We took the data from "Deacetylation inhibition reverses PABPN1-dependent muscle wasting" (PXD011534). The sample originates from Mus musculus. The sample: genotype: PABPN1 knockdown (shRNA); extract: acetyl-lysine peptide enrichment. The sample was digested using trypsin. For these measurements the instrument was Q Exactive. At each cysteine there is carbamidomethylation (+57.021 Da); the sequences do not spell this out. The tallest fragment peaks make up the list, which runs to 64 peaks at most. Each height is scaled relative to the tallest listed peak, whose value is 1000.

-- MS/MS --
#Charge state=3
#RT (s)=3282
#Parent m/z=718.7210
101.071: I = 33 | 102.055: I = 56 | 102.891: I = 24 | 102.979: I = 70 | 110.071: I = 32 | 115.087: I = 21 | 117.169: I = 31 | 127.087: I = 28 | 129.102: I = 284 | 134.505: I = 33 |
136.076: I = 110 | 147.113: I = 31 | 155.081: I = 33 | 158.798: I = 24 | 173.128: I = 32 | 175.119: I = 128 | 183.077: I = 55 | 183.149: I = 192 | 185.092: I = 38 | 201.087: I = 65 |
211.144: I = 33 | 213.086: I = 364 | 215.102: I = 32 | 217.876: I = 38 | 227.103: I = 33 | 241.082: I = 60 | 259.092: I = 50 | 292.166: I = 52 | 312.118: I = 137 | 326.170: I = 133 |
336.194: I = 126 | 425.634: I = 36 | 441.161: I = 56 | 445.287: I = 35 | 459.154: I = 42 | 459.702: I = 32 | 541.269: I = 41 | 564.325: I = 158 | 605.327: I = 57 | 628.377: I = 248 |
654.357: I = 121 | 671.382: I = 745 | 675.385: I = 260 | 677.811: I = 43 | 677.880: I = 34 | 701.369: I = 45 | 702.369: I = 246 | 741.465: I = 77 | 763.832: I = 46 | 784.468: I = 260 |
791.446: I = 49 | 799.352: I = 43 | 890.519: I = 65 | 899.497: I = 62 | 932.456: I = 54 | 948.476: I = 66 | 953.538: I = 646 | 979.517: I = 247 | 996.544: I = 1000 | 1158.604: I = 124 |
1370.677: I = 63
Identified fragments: y1 +R (175.119); y3 +VK(+43.01) (445.287); y5 +PE (671.382); y5²⁺ (336.194); y6 +L (784.468); y7 +D (899.497); y8 +P (996.544); b2 +YK (292.166); b5 +EAI (605.327); b9 (948.476); b11 +PI (1158.604); b13 +PD (1370.677); y8-NH3 (979.517); EA-H2O internal (183.077); PI-CO internal (183.149); PD-CO internal (185.092); EA internal (201.087); PI internal (211.144); PD internal (213.086); PE internal (227.103); IPD internal (326.170); immonium Q (101.071); immonium E (102.055); immonium Y (136.076)
Putative IDs:
  YKEAIGQGTPIPDLPEVK(+43.01)R, 0.90
Chemical formula: C96H156N26O30 | Matched intensity: 55% | Bonds covered: 9 of 18 | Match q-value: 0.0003